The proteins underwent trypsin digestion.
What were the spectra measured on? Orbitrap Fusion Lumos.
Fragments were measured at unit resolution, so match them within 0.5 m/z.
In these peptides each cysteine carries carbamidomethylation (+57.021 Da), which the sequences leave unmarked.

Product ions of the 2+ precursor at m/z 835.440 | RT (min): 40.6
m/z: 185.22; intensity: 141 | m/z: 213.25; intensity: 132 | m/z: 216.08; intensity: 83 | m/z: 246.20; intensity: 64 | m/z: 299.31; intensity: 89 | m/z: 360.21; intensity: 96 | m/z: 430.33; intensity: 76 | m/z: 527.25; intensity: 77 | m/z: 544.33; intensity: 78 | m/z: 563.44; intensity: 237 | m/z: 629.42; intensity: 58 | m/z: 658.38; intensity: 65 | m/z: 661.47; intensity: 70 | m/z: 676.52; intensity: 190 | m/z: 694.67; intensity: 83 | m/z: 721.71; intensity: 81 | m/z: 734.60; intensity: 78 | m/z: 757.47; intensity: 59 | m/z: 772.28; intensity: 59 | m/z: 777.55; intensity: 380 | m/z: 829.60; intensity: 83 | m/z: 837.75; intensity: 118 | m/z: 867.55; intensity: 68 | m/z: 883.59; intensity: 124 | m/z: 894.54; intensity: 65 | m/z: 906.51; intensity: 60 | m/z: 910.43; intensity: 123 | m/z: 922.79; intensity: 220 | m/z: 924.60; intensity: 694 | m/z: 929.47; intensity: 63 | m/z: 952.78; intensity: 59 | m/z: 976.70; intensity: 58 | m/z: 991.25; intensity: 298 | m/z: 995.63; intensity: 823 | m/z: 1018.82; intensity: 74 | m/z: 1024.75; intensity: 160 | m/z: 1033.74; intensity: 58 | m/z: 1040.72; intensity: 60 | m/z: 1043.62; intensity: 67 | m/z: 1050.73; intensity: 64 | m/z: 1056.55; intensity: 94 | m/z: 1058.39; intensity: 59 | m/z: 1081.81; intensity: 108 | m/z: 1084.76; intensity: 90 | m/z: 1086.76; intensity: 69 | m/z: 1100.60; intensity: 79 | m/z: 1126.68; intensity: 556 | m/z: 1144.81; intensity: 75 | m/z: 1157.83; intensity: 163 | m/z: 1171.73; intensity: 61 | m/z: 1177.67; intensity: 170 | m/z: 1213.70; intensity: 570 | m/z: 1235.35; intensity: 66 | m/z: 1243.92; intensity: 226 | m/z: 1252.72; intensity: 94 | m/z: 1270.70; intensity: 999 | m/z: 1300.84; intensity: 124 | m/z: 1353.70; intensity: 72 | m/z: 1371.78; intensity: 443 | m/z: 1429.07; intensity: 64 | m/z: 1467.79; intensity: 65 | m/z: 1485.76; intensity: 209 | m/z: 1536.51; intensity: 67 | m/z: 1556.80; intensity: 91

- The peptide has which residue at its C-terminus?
  R = arginine.

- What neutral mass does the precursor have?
  It comes to 1668.865 Da, via (m/z − 1.00728) × 2.

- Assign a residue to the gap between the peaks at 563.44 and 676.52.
  The spacing of 113.08 matches leucine or isoleucine (L/I), whose residue mass is 113.08.

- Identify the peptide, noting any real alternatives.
  IANTGSMAFTLGFLAR, near certain

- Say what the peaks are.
  b2 at 185.22, y2 at 246.20, b3 at 299.31, b6-NH3 at 527.25, b6 at 544.33, y5 at 563.44, b7-NH3 at 658.38, y6 at 676.52, y14-H2O²⁺ at 734.60, y7 at 777.55, y8-H2O at 906.51, y8 at 924.60, y9 at 995.63, y10 at 1126.68, y11 at 1213.70, y12-H2O at 1252.72, y12 at 1270.70, y13-H2O at 1353.70, y13 at 1371.78, y14 at 1485.76, y15 at 1556.80

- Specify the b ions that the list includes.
  b2, b3 and b6.

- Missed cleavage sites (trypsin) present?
  No missed sites.

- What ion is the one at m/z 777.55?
  m/z 777.55 = y7; the last 7 residues (TLGFLAR), charge 1+.